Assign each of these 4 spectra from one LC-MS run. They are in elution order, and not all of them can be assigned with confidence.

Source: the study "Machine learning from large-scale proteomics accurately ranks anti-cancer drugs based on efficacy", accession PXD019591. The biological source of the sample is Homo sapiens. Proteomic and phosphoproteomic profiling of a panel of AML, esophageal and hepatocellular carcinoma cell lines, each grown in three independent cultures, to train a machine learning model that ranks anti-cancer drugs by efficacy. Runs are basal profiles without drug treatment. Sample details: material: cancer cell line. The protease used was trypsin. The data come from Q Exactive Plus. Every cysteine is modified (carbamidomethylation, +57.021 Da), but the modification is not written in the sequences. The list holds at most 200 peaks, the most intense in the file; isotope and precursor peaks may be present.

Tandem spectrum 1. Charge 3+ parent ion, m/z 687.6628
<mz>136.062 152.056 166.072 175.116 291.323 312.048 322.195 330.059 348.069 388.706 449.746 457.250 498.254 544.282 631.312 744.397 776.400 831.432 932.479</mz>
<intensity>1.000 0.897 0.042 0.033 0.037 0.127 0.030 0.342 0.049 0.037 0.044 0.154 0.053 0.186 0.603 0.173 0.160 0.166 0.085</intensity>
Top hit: RPPGPTTS(ph)PASTSLSSPGQR
P(correct): 65%
Alternatives: RPPGPTT(ph)SPASTSLSSPGQR (10%); RPPGPT(ph)TSPASTSLSSPGQR (10%)
Positional isomers that this scan does not fully resolve.
Fragment matches, assuming the first: 175.116 is y1 +R, 457.250 is y4 +PGQ, 544.282 is y5 +S, 631.312 is y6 +S, 744.397 is y7 +L, 831.432 is y8 +S, 932.479 is y9 +T, 776.400 is b8-98, 388.706 is b8-98(2+)

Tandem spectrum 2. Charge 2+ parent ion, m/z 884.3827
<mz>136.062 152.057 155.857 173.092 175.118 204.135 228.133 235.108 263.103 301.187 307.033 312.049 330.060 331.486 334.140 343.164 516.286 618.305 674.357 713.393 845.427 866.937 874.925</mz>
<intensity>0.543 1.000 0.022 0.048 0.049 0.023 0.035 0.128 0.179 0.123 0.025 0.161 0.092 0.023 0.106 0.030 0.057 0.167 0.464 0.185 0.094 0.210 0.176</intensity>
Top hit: DFATPSLHTS(ph)DQSPGK
P(correct): 30%
Alternatives: DFATPSLHTSDQS(ph)PGK (25%); DFATPS(ph)LHTSDQSPGK (20%); DFATPSLHT(ph)SDQSPGK (15%)
Positional isomers that this scan does not fully resolve.
Fragment matches, assuming the first: 204.135 is y2 +GK, 301.187 is y3 +P, 263.103 is b2 +DF, 334.140 is b3 +A, 618.305 is y12-98(2+), 235.108 is a2

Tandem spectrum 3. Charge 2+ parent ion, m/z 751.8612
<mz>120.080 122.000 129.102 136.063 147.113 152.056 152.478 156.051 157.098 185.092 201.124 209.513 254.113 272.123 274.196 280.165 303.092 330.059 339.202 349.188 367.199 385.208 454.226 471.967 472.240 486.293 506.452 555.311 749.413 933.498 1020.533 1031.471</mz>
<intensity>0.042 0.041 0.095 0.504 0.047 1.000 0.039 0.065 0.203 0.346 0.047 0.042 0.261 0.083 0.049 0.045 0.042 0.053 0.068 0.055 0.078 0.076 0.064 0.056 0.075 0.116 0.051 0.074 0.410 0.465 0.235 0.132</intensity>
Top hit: SPSLSPSPPS(ph)PLEK
P(correct): 98%
Alternatives: nothing close
Modified residues: phosphorylation on S10
Precursor error: +0.9 ppm
Order not shown by the fragments: S1-P2, P6-S10, P11-E13
Fragment matches: 147.113 is y1 +K, 486.293 is y4 +PLE, 1031.471 is y9, 185.092 is b2 +SP, 272.123 is b3 +S, 385.208 is b4 +L, 472.240 is b5 +S, 129.102 is y1-18, 555.311 is y5-98, 749.413 is y7-98, 933.498 is y9-98, 1020.533 is y10-98, 254.113 is b3-18, 367.199 is b4-18, 454.226 is b5-18, 157.098 is a2, 201.124 is SL internal

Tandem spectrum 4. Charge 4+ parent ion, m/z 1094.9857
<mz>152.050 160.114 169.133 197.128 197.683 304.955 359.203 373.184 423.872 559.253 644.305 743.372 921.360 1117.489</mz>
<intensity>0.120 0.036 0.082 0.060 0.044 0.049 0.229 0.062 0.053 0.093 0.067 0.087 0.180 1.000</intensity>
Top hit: VEYTPYEEGLHSVDVTYDGSPVPSS(ph)PFQVPVTEGCDPSR
P(correct): 15%
Alternatives: VEYTPYEEGLHSVDVTYDGS(ph)PVPSSPFQVPVTEGCDPSR (15%); VEYT(ph)PYEEGLHSVDVTYDGSPVPSSPFQVPVTEGCDPSR (10%)
Positional isomers that this scan does not fully resolve.
Fragment matches, assuming the first: 359.203 is y3 +PSR, 921.360 is y8, 1117.489 is y10 +PV, 559.253 is y10(2+), 169.133 is PV-28 internal, 197.128 is PV internal, 373.184 is PFQ internal